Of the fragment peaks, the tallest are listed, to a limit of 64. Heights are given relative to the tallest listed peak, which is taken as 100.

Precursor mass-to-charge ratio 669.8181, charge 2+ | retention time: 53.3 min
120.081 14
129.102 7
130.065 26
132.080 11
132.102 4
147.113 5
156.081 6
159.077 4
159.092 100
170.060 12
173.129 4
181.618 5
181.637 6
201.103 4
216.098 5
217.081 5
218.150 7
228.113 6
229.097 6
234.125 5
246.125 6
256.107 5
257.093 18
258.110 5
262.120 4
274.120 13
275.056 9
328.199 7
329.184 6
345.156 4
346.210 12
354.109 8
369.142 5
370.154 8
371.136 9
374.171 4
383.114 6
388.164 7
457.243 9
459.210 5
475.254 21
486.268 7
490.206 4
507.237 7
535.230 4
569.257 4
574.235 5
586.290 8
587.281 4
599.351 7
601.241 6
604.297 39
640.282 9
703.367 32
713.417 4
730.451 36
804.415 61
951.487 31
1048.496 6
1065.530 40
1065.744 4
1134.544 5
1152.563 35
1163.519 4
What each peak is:
imm F	120.081
y1-H2O	129.102
y1	147.113
imm W	159.092
y2	218.150
internal-NF-CO	234.125
a2	246.125
b2-H2O	256.107
internal-EQ	258.110
internal-NF	262.120
b2	274.120
y3-H2O	328.199
y3-NH3	329.184
y3	346.210
b3-H2O	370.154
b3-NH3	371.136
b3	388.164
y4-H2O	457.243
internal-TVEE	459.210
y4	475.254
a4	507.237
b4	535.230
y5-H2O	586.290
y5	604.297
y6	703.367
y7	804.415
y8	951.487
y9-NH3	1048.496
y9	1065.530
y10-H2O	1134.544
y10	1152.563
Leading candidate: WSNFTVEEQAK
Est. probability: 0.99
Modifications: none; Formula: C60H87N15O20; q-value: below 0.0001

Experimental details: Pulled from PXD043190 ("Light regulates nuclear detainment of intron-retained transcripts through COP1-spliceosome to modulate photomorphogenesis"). Species sampled: Arabidopsis thaliana. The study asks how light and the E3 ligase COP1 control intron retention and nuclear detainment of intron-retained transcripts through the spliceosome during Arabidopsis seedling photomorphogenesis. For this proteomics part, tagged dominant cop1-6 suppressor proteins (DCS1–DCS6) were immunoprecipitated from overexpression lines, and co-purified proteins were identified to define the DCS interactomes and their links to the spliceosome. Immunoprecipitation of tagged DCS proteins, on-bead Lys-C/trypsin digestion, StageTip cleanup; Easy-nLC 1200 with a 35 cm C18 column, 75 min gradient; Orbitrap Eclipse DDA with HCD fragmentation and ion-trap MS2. The sample: genotype: DCS2 overexpression (YFP tag); treatment: immunoprecipitation bait DCS2 (YFP tag). The protease used was trypsin. Fragment ions were generated by HCD.